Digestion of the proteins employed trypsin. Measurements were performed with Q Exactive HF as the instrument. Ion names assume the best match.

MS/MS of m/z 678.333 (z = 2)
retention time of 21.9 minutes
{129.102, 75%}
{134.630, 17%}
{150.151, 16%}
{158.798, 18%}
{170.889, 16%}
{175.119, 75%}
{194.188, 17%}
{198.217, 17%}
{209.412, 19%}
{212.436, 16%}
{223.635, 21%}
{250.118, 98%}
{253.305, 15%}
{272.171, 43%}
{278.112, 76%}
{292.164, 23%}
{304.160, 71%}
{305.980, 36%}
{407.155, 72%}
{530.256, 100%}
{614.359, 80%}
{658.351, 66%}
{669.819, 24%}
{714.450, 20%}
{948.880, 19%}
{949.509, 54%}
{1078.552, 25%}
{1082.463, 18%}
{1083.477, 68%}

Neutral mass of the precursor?
1354.651 Da, from (m/z − 1.00728) × 2.

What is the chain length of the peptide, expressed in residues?
10 residues long.

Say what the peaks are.
ion	m/z
y1 +R	175.119
y2 +E	304.160
y4 +PE	530.256
y5 +K	658.351
y7 +YK	949.509
y8 +E	1078.552
b2 +NY	278.112
b3 +E	407.155
a2	250.118
parent-NH3(2+)	669.819
internal YK	292.164

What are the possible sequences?
NYEYKKPEER
Confidence in the match: 0.99
Could also be: none